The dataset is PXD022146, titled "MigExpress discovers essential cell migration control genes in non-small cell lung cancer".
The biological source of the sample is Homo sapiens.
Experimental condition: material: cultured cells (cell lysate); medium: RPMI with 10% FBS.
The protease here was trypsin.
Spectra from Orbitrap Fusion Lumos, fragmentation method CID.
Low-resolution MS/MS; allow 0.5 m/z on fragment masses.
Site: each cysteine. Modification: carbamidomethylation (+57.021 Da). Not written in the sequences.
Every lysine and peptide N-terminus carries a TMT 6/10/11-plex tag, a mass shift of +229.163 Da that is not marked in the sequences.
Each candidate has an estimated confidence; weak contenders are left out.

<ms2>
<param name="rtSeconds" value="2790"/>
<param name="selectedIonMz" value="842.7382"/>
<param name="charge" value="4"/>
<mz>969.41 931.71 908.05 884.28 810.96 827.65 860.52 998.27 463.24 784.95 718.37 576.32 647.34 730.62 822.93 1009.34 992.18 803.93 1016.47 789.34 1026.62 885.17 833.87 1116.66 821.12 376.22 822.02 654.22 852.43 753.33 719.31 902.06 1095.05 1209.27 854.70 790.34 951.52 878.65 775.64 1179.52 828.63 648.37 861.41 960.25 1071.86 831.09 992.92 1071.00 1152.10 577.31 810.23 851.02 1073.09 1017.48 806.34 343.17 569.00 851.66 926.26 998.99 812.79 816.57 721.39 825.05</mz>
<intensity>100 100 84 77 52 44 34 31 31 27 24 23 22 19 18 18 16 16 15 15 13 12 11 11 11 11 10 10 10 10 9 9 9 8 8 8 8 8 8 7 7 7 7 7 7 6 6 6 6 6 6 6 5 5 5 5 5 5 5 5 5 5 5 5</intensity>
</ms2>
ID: LPVDVVVNASNEDLKHYGGLAAALSK
Certainty: 99%
Could also be: none in contention
Chemical formula: C143[13C]12H254N35[15N]3O44; Error: +3.5 ppm; Cleavages seen: 18 of 25; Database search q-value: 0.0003; Species: Homo sapiens; Observed mass: 3366.924 Da
Peak annotations: b24+++ (969.41); b23+++ (931.71); b22+++ (908.05); b21+++ (884.28); b20+++ (860.52); b25+++ (998.27); y2 (463.24); b17+++ (784.95); y5 (718.37); y3 (576.32); y4 (647.34); b16+++ (730.62); b19+++ (822.93); y25+++ (1009.34); b18+++ (803.93); y9 or y15++ (1016.47); y6 (789.34); b15++ (1026.62); y17++ (1116.66); y1 (376.22); b4 (654.22); b6 (852.43); b5 (753.33); y5 isotope (719.31); b16++ (1095.05); y19++ (1209.27); y6 isotope (790.34); y10 (1179.52); y4 isotope (648.37); y18++ (1152.10); y3 isotope (577.31); b1 (343.17)